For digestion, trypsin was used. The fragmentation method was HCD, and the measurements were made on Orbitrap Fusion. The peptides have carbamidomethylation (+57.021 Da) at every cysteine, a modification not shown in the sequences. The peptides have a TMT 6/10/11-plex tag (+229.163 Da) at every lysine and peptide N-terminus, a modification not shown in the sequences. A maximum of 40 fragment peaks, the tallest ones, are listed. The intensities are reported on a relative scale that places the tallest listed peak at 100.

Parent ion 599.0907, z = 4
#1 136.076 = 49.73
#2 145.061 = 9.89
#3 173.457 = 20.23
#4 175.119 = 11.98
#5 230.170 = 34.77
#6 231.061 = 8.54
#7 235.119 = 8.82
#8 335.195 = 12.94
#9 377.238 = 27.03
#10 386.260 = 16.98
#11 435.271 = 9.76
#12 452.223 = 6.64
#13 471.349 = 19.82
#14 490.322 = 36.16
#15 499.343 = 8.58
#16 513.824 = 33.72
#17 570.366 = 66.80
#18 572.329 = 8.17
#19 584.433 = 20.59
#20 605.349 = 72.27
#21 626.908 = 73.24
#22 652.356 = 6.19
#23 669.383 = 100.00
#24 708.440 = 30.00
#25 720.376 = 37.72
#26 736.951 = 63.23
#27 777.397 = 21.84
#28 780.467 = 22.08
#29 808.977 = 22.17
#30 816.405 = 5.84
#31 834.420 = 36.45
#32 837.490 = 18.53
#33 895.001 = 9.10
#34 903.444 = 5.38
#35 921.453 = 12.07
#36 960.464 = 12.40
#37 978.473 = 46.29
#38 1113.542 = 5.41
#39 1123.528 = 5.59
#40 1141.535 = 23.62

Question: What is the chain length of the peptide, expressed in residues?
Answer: 17 residues long.

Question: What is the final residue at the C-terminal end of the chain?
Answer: Arginine, R.

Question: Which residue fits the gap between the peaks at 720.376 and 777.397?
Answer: The interval measures 57.021 and matches glycine (G), residue mass 57.021.

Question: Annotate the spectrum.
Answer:
136.076 imm Y
145.061 internal GS
175.119 y1
230.170 whole tag
231.061 internal DN[+0.9840]
235.119 internal PH
335.195 y5^2+
377.238 b1
435.271 y3
471.349 internal LK
490.322 b2
513.824 y6^2+
570.366 y7^2+
572.329 y4
584.433 internal ILK
605.349 b3
626.908 y8^2+
652.356 y5-17
669.383 y5
708.440 y9^2+
720.376 b4
736.951 y10^2+
777.397 b5
780.467 y11^2+
808.977 y12^2+
816.405 b6-18
834.420 b6
837.490 y13^2+
895.001 y14^2+
903.444 b7-18
921.453 b7
960.464 b8-18
978.473 b8
1113.542 a9
1123.528 b9-18
1141.535 b9

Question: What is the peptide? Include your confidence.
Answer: {"FLDN[+0.9840]GGSGYILKPHFLR": "99%"}

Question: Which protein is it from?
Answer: 1-phosphatidylinositol 4,5-bisphosphate phosphodiesterase zeta-1 (PLCZ1, Q86YW0), residues 449 to 465.

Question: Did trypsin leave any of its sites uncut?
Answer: No missed cleavages.